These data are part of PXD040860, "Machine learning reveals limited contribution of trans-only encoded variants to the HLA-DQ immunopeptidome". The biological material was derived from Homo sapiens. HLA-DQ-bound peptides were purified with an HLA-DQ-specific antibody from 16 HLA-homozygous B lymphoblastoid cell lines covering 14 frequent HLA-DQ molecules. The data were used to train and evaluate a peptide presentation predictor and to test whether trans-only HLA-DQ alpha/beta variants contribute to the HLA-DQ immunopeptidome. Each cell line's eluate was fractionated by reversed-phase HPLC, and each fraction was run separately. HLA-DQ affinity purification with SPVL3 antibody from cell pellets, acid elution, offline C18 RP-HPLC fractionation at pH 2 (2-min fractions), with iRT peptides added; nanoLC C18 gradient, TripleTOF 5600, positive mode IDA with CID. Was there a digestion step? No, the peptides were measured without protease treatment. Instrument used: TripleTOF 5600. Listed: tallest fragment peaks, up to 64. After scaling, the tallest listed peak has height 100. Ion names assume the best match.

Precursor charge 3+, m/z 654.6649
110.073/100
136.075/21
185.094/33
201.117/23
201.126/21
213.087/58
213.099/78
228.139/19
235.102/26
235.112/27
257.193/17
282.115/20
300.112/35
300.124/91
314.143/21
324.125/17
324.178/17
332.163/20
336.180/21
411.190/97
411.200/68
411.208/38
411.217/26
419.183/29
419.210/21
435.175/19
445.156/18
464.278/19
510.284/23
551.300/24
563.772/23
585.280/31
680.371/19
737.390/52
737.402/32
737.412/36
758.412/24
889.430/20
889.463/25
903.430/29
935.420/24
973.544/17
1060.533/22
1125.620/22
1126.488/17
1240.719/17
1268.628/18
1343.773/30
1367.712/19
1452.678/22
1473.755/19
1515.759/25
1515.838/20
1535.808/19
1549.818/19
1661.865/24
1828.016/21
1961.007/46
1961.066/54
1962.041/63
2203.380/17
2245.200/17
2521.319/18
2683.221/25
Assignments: 213.099 = y2 +HG, 314.143 = y3 +T, 411.200 = y4 +P, 680.371 = y7 +AVV, 737.390 = y8 +G, 1060.533 = y11 +SHV, 758.412 = y16++, 889.463 = y18++ +DF, 185.094 = b2 +SP, 300.124 = b3 +D, 563.772 = b11++, 110.073 = Imm-H
Proposed peptides:
* SPDFGDIAVSHVGAVVPTHG (0.99)
PTMs: none
Molecular formula: C87H132N24O28
Precursor mass error: +4.4 ppm
Explained intensity: 29%
Protein match: Soluble calcium-activated nucleotidase 1 (CANT1, Q8WVQ1)
Protein positions: 324-343
Precursor neutral mass: 1960.973 Da
Order taken from the database: S1-P2, G5-V9, S10-H11, A14-V16, H19-G20